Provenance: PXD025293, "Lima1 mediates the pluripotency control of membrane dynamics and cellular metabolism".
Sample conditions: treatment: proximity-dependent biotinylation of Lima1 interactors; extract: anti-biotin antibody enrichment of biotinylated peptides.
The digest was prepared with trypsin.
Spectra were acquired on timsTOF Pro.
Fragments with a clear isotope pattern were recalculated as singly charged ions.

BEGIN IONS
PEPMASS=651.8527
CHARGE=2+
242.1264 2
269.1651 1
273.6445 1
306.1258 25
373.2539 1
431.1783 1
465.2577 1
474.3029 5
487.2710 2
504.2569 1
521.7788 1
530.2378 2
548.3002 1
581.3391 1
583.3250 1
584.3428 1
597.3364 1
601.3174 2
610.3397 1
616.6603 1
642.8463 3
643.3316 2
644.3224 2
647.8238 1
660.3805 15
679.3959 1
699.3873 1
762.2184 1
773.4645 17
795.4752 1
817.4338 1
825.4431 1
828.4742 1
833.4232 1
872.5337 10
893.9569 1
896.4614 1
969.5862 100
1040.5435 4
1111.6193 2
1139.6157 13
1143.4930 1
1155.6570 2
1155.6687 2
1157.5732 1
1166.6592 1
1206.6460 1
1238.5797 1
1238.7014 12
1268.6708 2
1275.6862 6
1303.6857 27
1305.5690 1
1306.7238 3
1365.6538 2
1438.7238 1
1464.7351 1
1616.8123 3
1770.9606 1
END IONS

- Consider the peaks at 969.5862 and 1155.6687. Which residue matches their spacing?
  The residue mass of tryptophan (W) is 186.0793, which matches the gap of 186.0825.

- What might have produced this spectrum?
  M(ox)WPVLWTVVR
ID confidence: secure
Alternatives: nothing close

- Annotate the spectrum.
  373.2539 is y3+, 474.3029 is y4+, 660.3805 is y5+, 773.4645 is y6+, 872.5337 is y7+, 969.5862 is y8+, 1155.6687 is y9+, 431.1783 is b3+, 530.2378 is b4+, 643.3316 is b5+, 306.1258 is a2+, 642.8463 is prec-H2O++, 597.3364 is PVLWT internal

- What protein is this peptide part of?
  Small integral membrane protein 12 (Smim12, Q78RX3), residues 1 to 10.

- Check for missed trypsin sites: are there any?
  The peptide contains none.

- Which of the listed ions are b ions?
  b3, b4 and b5.

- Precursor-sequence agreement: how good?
  Theoretical m/z = 651.8550, thus error = -3.5 ppm.